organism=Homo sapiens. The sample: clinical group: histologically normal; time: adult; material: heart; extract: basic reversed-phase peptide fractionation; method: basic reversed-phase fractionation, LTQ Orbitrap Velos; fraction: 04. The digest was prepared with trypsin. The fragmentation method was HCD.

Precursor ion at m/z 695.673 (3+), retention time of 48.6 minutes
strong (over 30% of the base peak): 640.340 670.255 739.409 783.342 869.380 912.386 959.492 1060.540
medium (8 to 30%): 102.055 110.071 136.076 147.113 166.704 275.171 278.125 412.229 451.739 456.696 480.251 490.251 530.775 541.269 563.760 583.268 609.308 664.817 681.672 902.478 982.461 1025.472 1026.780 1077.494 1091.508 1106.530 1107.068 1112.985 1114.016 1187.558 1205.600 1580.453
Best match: (+43.01)-PHYDGGLEITGYVVEHQK (0.99)
Mods: carbamylation on the N-terminus
Molecular formula: C93H137N25O30
Theoretical neutral mass: 2083.9963 Da
Share of listed intensity explained: 76%
Precursor neutral mass: 2083.997 Da
Annotated peaks: 147.113 -> y1, 275.171 -> y2, 412.229 -> y3, 541.269 -> y4, 640.340 -> y5, 739.409 -> y6, 902.478 -> y7, 451.739 -> y7^2, 959.492 -> y8, 480.251 -> y8^2, 1060.540 -> y9, 530.775 -> y9^2, 278.125 -> b2, 670.255 -> b6, 783.342 -> b7, 912.386 -> b8, 456.696 -> b8^2, 1025.472 -> b9, 563.760 -> b10^2, 583.268 -> b11-H2O^2, 102.055 -> imm E, 110.071 -> imm H, 136.076 -> imm Y